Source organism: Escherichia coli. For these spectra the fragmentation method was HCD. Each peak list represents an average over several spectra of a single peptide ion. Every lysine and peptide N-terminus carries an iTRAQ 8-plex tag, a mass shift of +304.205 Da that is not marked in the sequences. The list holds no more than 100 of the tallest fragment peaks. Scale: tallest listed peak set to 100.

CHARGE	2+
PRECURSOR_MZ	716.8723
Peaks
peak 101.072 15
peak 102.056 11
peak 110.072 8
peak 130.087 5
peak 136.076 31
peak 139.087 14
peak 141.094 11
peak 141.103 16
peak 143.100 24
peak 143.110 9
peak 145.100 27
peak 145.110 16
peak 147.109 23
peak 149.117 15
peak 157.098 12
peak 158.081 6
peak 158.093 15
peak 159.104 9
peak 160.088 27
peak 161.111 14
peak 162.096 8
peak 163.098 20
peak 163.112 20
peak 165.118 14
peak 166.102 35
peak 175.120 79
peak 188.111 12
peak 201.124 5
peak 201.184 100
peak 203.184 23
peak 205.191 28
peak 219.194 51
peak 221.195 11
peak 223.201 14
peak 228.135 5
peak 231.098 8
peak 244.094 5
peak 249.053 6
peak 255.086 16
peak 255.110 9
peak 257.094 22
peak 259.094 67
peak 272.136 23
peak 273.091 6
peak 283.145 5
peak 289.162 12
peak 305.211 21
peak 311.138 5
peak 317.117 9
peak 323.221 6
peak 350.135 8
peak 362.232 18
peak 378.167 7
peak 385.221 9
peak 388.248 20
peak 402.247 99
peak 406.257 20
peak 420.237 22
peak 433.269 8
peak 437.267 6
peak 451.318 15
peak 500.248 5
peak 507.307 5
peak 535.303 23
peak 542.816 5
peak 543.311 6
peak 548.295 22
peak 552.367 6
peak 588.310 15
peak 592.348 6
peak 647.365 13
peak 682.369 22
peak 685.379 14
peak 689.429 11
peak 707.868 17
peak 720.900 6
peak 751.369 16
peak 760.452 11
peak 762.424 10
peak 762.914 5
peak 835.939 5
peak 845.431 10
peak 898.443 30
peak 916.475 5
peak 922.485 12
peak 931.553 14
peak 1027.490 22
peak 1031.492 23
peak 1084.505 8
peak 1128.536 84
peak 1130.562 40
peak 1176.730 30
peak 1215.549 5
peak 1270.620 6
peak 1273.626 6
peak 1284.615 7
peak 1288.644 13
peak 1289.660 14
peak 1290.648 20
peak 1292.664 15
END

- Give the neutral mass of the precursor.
  The value is 1431.730 Da, the product of (m/z − 1.00728) and 2.

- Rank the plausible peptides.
  TEFYADLNR
Posterior probability: 0.99

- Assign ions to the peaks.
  {"Imm-E": 102.056, "Imm-Y": 136.076, "y1-NH3": 158.093, "y1": 175.120, "y2-NH3": 272.136, "y2": 289.162, "tag ion": 305.211, "YAD internal": 350.135, "y3-NH3": 385.221, "y3": 402.247, "b1": 406.257, "y4-NH3": 500.248, "a2": 507.307, "b2": 535.303, "y5": 588.310, "b3": 682.369, "prec-H2O++": 707.868, "y6": 751.369, "b4": 845.431, "y7": 898.443, "b5": 916.475, "y8": 1027.490, "b6": 1031.492}